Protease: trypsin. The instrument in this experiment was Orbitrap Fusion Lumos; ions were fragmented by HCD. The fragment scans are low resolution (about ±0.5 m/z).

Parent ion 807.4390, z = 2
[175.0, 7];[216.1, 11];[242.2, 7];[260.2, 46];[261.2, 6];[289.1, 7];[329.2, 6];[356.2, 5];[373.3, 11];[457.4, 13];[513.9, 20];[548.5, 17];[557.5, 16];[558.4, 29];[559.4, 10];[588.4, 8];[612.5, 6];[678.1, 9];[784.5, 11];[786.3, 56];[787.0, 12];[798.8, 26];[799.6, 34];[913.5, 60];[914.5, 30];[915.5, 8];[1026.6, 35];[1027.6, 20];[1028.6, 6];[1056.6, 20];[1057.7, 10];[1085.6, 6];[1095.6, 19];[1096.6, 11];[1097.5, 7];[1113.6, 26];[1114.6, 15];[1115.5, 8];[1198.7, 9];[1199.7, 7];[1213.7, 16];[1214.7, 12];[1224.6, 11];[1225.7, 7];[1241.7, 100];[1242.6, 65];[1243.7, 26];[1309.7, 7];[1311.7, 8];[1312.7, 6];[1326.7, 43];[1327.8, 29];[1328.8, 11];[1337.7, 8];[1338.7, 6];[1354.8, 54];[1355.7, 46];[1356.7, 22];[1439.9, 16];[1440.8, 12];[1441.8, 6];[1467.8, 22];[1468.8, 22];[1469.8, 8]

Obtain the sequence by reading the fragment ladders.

The precursor, m/z 807.4390 with charge state 2+, has neutral mass 1612.863 Da.

y ions, from the C-terminus, starting at water plus a proton (19.018):
y2 260.2: +241.2 = possibly K/Q + L/I
y3 373.3: +113.1 = L/I
y5 588.4: +215.1 = possibly K/Q + S, or N + T
y 1056.6: +468.2 = an unresolved gap
y 1439.9: +383.3 = an unresolved gap
Beyond the last y ion, up to the whole peptide (MH+): 174.0 = possibly A + C, or S + S

b series (read from the N-terminus; start 1.007, a proton):
b 175.0: +174.0 = possibly A + C, or S + S
b 289.1: +114.1 = N
b 558.4: +269.3 = possibly L/I + R
b 784.5: +226.1 = possibly E + P, or L/I + L/I
b 913.5: +129.0 = E
b 1026.6: +113.1 = L/I
b 1113.6: +87.0 = S
b 1241.7: +128.1 = K/Q
b 1354.8: +113.1 = L/I
b 1467.8: +113.0 = L/I
How far from the last b ion to MH+ minus water? 128.1 = K/Q

So far the sequence reads <gap 174.0>N<gap 269.3><gap 226.1>ELS(K/Q)LL(K/Q), with masses in place of the unread parts. Any L could be I.

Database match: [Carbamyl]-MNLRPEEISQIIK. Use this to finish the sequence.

- [Carbamyl]-M: calculated 174.046, observed 174.0
- LR: calculated 269.185, observed 269.3
- PE: calculated 226.095, observed 226.1
Its calculated mass is 1612.861 Da, and the precursor gives 1612.863.

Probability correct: 85%
Ions assigned: 260.2 = y2, 373.3 = y3, 588.4 = y5, 1056.6 = y9, 1439.9 = y12, 175.0 = b1, 289.1 = b2, 558.4 = b4, 784.5 = b6, 913.5 = b7, 457.4 = b7²⁺, 1026.6 = b8, 513.9 = b8²⁺, 1113.6 = b9, 557.5 = b9²⁺, 1241.7 = b10, 1354.8 = b11, 678.1 = b11²⁺, 1467.8 = b12, 242.2 = y2-H2O, 356.2 = y3-NH3, 1095.6 = b9-H2O, 1224.6 = b10-NH3, 1337.7 = b11-NH3, 1085.6 = a9, 1213.7 = a10, 1326.7 = a11, 559.4 = b4 iso1, 914.5 = b7 iso1, 1027.6 = b8 iso1, 1057.7 = y9 iso1, 1114.6 = b9 iso1, 1225.7 = b10-NH3 iso1, 1242.6 = b10 iso1, 1338.7 = b11-NH3 iso1, 1355.7 = b11 iso1, 1440.8 = y12 iso1, 1468.8 = b12 iso1